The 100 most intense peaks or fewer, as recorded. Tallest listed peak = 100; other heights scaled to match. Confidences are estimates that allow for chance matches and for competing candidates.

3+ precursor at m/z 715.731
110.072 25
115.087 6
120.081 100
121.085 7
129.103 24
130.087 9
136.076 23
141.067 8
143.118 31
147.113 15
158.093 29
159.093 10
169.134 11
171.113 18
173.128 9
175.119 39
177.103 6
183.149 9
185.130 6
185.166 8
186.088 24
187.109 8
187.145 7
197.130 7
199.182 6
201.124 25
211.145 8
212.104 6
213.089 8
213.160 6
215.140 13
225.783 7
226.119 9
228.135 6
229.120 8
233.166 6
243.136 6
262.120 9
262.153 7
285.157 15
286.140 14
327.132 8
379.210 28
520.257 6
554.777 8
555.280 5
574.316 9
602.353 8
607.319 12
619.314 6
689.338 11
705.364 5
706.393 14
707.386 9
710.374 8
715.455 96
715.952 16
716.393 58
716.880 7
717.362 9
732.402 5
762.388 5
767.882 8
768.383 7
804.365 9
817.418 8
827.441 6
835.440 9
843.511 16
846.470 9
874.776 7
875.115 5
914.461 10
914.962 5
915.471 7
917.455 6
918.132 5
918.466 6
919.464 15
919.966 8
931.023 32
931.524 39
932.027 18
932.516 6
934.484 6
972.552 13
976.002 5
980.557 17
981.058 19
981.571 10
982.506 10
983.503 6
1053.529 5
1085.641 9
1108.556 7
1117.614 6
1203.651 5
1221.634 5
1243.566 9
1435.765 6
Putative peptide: NAVGLVRPVSVAFEVIDGFR
Confidence: 99%
Competing matches: none found
Mods: none
Precursor neutral mass: 2144.171 Da
Peak identities: 175.119 -> y1 +R | 379.210 -> y3 +GF | 607.319 -> y5 +ID | 706.393 -> y6 +V | 835.440 -> y7 +E | 982.506 -> y8 +F | 1053.529 -> y9 +A | 1435.765 -> y13 | 931.023 -> y17++ | 980.557 -> y18++ +V | 186.088 -> b2 +NA | 285.157 -> b3 +V | 817.418 -> y7-H2O | 1221.634 -> y11-H2O | 158.093 -> a2 | 228.135 -> AVG internal | 120.081 -> imm. F | 121.085 -> imm. F isotope | 931.524 -> y17++ isotope | 932.027 -> y17++ 2nd isotope | 981.058 -> y18++ isotope | 983.503 -> y8 isotope
Probably mixed in: GLDIPDVAHVINFDLPNDIDDYVHR (4+), giving 171.113 -> b2 | 286.140 -> b3 | 574.316 -> y4 | 689.338 -> y5 | 710.374 -> b7 | 804.365 -> y6 | 917.455 -> y7 | 918.466 -> b9

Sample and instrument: In terms of species, the sample is from Triticum aestivum. Experimental condition: material: protoplasts; genotype: transient expression of TaSGT1-GFP; treatment: bait TaSGT1-GFP; time: 16 h after transfection; extract: immunoprecipitation eluate. Cleavage enzyme: trypsin. How were the ions fragmented? By HCD.